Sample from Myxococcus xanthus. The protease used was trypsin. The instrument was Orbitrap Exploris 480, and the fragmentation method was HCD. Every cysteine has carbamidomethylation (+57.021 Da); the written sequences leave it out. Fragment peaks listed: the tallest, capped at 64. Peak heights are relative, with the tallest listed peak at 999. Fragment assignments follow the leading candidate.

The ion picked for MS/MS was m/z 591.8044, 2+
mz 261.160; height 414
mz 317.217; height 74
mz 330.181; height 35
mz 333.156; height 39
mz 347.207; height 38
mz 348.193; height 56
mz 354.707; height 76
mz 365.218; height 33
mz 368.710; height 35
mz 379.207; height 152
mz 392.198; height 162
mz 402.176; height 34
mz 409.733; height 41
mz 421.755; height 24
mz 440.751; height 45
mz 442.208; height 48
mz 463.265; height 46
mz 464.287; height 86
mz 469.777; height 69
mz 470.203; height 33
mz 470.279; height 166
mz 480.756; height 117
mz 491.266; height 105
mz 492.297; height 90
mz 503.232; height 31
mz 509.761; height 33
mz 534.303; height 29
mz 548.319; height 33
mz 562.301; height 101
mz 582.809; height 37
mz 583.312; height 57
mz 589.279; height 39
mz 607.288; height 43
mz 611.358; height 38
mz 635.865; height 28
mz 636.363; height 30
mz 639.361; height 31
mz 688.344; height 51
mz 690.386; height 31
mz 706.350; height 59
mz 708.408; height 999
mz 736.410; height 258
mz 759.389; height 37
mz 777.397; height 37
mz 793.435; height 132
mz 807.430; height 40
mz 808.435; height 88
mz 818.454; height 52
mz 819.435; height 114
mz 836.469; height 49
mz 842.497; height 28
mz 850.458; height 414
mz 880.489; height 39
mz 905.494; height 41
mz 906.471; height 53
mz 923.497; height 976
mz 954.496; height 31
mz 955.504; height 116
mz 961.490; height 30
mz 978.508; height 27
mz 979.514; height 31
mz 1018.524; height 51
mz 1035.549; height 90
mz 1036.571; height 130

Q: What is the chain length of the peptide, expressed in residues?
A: The peptide is 11 residues long.

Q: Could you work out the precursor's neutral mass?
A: 1181.594 Da, from (m/z − 1.00728) × 2.

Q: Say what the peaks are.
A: 379.207 y3 | 492.297 y4 | 639.361 y5 | 736.410 y6 | 368.710 y6^2 | 793.435 y7 | 850.458 y8 | 978.508 y9 | 1035.549 y10 | 333.156 b3 | 961.490 y9-NH3 | 509.761 y10-NH3^2 | 582.809 p-H2O^2 | 562.301 internal PFLFG | 979.514 y9 M+1

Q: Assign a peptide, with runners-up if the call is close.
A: FGQGGPFLFGR
Conf.: 99%
Likely interfering peptide: FLSQPFFVAK (2+, m/z 592.33): 261.160 b2 | 317.217 y3 | 348.193 b3 | 464.287 y4 | 611.358 y5 | 708.408 y6 | 836.469 y7 | 923.497 y8